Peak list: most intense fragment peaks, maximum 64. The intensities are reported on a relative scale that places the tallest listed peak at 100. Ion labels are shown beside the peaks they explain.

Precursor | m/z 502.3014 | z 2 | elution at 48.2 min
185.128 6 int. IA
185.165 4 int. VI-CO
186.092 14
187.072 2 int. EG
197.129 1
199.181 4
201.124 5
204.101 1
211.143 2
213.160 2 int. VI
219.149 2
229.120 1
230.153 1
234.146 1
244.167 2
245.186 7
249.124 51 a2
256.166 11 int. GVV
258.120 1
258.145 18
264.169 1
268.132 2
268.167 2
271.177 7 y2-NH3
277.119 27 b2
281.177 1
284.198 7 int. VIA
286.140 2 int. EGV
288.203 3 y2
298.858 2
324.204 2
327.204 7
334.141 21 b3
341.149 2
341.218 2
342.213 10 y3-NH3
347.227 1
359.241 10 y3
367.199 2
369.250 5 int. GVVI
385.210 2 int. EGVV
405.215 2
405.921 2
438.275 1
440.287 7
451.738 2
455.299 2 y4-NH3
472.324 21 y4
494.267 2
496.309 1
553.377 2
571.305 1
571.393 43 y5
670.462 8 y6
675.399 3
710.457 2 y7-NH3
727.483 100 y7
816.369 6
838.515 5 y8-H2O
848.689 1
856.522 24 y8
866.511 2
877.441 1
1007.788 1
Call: FEGVVIAIR [99%]
Molecular formula: C47H78N12O12
Intensity explained: 76%
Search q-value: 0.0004

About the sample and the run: Digestion of the proteins employed trypsin. Recorded with HCD fragmentation (instrument: Q Exactive).